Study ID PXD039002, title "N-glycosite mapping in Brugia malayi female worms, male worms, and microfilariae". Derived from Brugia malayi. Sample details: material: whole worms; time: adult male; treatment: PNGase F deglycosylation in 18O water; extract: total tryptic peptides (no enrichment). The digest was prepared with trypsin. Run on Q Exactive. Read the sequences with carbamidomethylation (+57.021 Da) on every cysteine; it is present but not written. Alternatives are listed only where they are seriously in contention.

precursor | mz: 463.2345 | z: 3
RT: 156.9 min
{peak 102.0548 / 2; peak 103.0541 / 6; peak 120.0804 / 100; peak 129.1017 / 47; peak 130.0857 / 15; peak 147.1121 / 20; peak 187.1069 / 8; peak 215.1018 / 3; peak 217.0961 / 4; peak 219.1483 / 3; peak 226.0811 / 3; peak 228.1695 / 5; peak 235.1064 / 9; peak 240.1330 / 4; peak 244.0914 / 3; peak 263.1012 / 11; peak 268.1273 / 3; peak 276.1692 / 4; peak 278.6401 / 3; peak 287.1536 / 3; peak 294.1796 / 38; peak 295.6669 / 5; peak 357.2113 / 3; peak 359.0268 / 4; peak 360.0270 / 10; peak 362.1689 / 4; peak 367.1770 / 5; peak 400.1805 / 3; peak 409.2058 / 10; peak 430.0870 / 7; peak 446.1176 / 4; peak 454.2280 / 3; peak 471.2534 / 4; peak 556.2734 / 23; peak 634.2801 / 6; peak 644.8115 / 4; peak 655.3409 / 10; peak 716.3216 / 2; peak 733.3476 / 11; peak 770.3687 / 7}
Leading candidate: VKENFDVFDFK
Assignment confidence: 99%
PTMs: none
Molecular formula: C66H94N14O19
Monoisotopic mass: 1386.6820 Da
Precursor mass error: -0.2 ppm
Matched intensity: 85%
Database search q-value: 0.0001
Observed mass: 1386.682 Da
Order taken from the database: none
Fragment annotation:
ion	m/z
immonium E	102.0548
immonium F	120.0804
y1-H2O	129.1017
y1-NH3	130.0857
y1	147.1121
int. DV-CO	187.1069
int. DV	215.1018
int. EN-H2O	226.0811
b2	228.1695
int. FD-CO	235.1064
int. EN	244.0914
int. FD	263.1012
y2-H2O	276.1692
y4^2+	278.6401
y2	294.1796
b3	357.2113
int. FDV	362.1689
b6^2+	367.1770
y3	409.2058
b4-NH3	454.2280
b4	471.2534
y4	556.2734
y10^2+	644.8115
y5	655.3409
b6-NH3	716.3216
b6	733.3476
y6	770.3687